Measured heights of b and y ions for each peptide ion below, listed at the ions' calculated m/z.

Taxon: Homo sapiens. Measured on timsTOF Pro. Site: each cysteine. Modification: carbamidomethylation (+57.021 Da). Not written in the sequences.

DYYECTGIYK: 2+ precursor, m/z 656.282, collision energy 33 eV
m/z:279.098, rel_int:50, id:b2
m/z:310.176, rel_int:36, id:y2
m/z:423.260, rel_int:25, id:y3
m/z:442.161, rel_int:25, id:b3
m/z:480.282, rel_int:20, id:y4
m/z:571.203, rel_int:22, id:b4
m/z:581.329, rel_int:67, id:y5
m/z:741.360, rel_int:67, id:y6
m/z:870.403, rel_int:100, id:y7
m/z:1033.466, rel_int:55, id:y8
m/z:1196.529, rel_int:19, id:y9

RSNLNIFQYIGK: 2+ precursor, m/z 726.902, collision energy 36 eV
m/z:317.218, rel_int:66, id:y3
m/z:471.267, rel_int:60, id:b4
m/z:480.282, rel_int:94, id:y4
m/z:585.310, rel_int:29, id:b5
m/z:608.340, rel_int:60, id:y5
m/z:698.394, rel_int:100, id:b6
m/z:755.409, rel_int:95, id:y6
m/z:845.463, rel_int:49, id:b7
m/z:868.493, rel_int:47, id:y7
m/z:973.521, rel_int:68, id:b8
m/z:1095.620, rel_int:41, id:y9
m/z:1136.585, rel_int:50, id:b9
m/z:1249.669, rel_int:86, id:b10
m/z:1306.690, rel_int:59, id:b11

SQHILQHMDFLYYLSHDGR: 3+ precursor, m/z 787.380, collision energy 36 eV
m/z:286.133, rel_int:35, id:y5^2
m/z:347.167, rel_int:39, id:y3
m/z:353.157, rel_int:35, id:b3
m/z:422.725, rel_int:77, id:b7^2
m/z:424.206, rel_int:46, id:y7^2
m/z:466.241, rel_int:32, id:b4
m/z:484.226, rel_int:32, id:y4
m/z:545.759, rel_int:100, id:b9^2
m/z:571.258, rel_int:24, id:y5
m/z:579.325, rel_int:35, id:b5
m/z:619.293, rel_int:27, id:b10^2
m/z:675.835, rel_int:29, id:b11^2
m/z:684.342, rel_int:51, id:y6
m/z:707.383, rel_int:24, id:b6
m/z:757.366, rel_int:36, id:b12^2
m/z:758.848, rel_int:24, id:y12^2
m/z:827.378, rel_int:30, id:y13^2
m/z:838.898, rel_int:37, id:b13^2
m/z:844.442, rel_int:27, id:b7
m/z:847.406, rel_int:45, id:y7
m/z:891.407, rel_int:16, id:y14^2
m/z:895.440, rel_int:28, id:b14^2
m/z:947.949, rel_int:49, id:y15^2
m/z:1010.469, rel_int:48, id:y8
m/z:1073.020, rel_int:33, id:y17^2
m/z:1090.510, rel_int:30, id:b9
m/z:1123.553, rel_int:10, id:y9
m/z:1385.648, rel_int:17, id:y11

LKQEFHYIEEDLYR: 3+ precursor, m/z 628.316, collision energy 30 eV
m/z:392.211, rel_int:54, id:b6^2
m/z:451.266, rel_int:29, id:y3
m/z:499.287, rel_int:54, id:b4
m/z:566.293, rel_int:25, id:y4
m/z:594.806, rel_int:58, id:b9^2
m/z:619.296, rel_int:65, id:y9^2
m/z:646.356, rel_int:26, id:b5
m/z:692.830, rel_int:35, id:y10^2
m/z:695.336, rel_int:71, id:y5
m/z:783.415, rel_int:27, id:b6
m/z:821.381, rel_int:100, id:y12^2
m/z:824.378, rel_int:42, id:y6
m/z:937.463, rel_int:59, id:y7
m/z:946.478, rel_int:40, id:b7
m/z:1100.526, rel_int:36, id:y8

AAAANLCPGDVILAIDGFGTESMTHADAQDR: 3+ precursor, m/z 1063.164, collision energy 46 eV
m/z:399.199, rel_int:58, id:b5
m/z:512.283, rel_int:28, id:b6
m/z:672.313, rel_int:64, id:b7
m/z:675.306, rel_int:48, id:y6
m/z:783.336, rel_int:80, id:y14^2
m/z:811.847, rel_int:78, id:y15^2
m/z:961.421, rel_int:100, id:y18^2
m/z:1131.485, rel_int:31, id:y10
m/z:1258.590, rel_int:74, id:y24^2
m/z:1338.605, rel_int:56, id:y25^2
m/z:1395.147, rel_int:81, id:y26^2

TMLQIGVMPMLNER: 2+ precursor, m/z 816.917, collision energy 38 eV
m/z:346.180, rel_int:26, id:b3
m/z:418.204, rel_int:99, id:y3
m/z:474.238, rel_int:100, id:b4
m/z:743.412, rel_int:69, id:b7
m/z:759.382, rel_int:77, id:y6
m/z:874.453, rel_int:97, id:b8
m/z:890.422, rel_int:68, id:y7
m/z:989.491, rel_int:85, id:y8
m/z:1046.512, rel_int:56, id:y9
m/z:1159.596, rel_int:48, id:y10

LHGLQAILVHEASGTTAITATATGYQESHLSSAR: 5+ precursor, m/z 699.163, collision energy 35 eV
m/z:333.188, rel_int:61, id:y3
m/z:507.752, rel_int:62, id:y9^2
m/z:533.304, rel_int:90, id:y5
m/z:606.348, rel_int:72, id:b11^2
m/z:617.794, rel_int:68, id:y11^2
m/z:620.352, rel_int:50, id:b6
m/z:668.318, rel_int:62, id:y12^2
m/z:670.363, rel_int:51, id:y6
m/z:703.837, rel_int:38, id:y13^2
m/z:733.436, rel_int:43, id:b7
m/z:754.360, rel_int:100, id:y14^2
m/z:764.418, rel_int:71, id:b15^2
m/z:789.879, rel_int:53, id:y15^2
m/z:840.403, rel_int:43, id:y16^2
m/z:846.520, rel_int:44, id:b8
m/z:1014.496, rel_int:50, id:y9
m/z:1043.568, rel_int:36, id:b21^2

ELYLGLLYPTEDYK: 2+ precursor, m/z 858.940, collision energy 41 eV
m/z:243.134, rel_int:55, id:b2
m/z:406.197, rel_int:71, id:b3
m/z:425.203, rel_int:51, id:y3
m/z:519.281, rel_int:100, id:b4
m/z:554.246, rel_int:46, id:y4
m/z:576.303, rel_int:27, id:b5
m/z:655.293, rel_int:44, id:y5
m/z:689.387, rel_int:50, id:b6
m/z:752.346, rel_int:90, id:y6
m/z:802.471, rel_int:77, id:b7
m/z:915.409, rel_int:89, id:y7
m/z:965.534, rel_int:12, id:b8
m/z:1028.494, rel_int:49, id:y8
m/z:1141.578, rel_int:27, id:y9
m/z:1198.599, rel_int:66, id:y10
m/z:1311.683, rel_int:16, id:y11
m/z:1474.746, rel_int:33, id:y12

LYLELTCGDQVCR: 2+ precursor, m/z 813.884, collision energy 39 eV
m/z:277.155, rel_int:84, id:b2
m/z:335.150, rel_int:24, id:y2
m/z:390.239, rel_int:55, id:b3
m/z:434.218, rel_int:68, id:y3
m/z:519.281, rel_int:100, id:b4
m/z:562.277, rel_int:32, id:y4
m/z:733.413, rel_int:21, id:b6
m/z:734.325, rel_int:49, id:y6
m/z:894.356, rel_int:56, id:y7
m/z:995.403, rel_int:41, id:y8
m/z:1108.487, rel_int:52, id:y9
m/z:1237.530, rel_int:10, id:y10
m/z:1350.614, rel_int:27, id:y11
m/z:1513.677, rel_int:5, id:y12

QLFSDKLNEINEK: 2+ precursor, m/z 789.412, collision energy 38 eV
m/z:276.155, rel_int:45, id:y2
m/z:389.218, rel_int:52, id:b3
m/z:390.198, rel_int:33, id:y3
m/z:503.282, rel_int:100, id:y4
m/z:591.277, rel_int:31, id:b5
m/z:632.325, rel_int:5, id:y5
m/z:746.368, rel_int:36, id:y6
m/z:832.456, rel_int:38, id:b7
m/z:859.452, rel_int:34, id:y7
m/z:946.499, rel_int:24, id:b8
m/z:987.547, rel_int:14, id:y8
m/z:1075.542, rel_int:35, id:b9
m/z:1102.574, rel_int:44, id:y9
m/z:1189.606, rel_int:27, id:y10
m/z:1302.669, rel_int:61, id:b11
m/z:1336.674, rel_int:30, id:y11

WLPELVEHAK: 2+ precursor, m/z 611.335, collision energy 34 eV
m/z:355.209, rel_int:46, id:y3
m/z:484.251, rel_int:79, id:y4
m/z:583.320, rel_int:77, id:y5
m/z:696.404, rel_int:36, id:y6
m/z:825.446, rel_int:48, id:y7
m/z:922.499, rel_int:100, id:y8
m/z:1035.583, rel_int:31, id:y9